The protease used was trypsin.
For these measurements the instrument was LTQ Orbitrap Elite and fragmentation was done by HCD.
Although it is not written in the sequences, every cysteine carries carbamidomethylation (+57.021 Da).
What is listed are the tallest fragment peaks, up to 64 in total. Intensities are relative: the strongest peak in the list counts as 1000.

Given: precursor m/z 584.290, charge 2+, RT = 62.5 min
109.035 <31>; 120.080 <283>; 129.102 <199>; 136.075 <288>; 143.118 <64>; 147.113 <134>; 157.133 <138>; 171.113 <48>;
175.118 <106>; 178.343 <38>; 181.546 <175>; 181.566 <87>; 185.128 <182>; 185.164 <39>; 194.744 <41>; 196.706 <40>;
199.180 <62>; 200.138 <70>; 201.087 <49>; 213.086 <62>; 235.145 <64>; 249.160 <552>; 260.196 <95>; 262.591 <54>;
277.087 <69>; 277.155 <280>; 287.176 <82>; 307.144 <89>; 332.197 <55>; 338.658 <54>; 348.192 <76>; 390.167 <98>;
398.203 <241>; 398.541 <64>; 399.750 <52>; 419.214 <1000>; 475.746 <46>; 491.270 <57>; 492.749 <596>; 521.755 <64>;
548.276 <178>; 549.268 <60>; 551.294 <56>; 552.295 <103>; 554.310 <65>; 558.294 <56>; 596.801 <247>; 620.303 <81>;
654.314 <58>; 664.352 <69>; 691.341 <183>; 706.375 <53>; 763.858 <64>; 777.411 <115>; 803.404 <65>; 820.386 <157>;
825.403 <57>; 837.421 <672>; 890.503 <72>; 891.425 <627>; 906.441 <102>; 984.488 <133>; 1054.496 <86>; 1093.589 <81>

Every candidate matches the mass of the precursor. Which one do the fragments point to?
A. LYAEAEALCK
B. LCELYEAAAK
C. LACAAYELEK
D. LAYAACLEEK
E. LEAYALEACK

Option A.

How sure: secure, 99%
Identified fragments: 129.102 y1-H2O, 136.075 Imm-Y, 147.113 y1, 249.160 a2, 277.155 b2, 307.144 y2, 348.192 b3, 491.270 y4, 548.276 b5, 620.303 y5, 691.341 y6, 820.386 y7, 891.425 y8, 1054.496 y9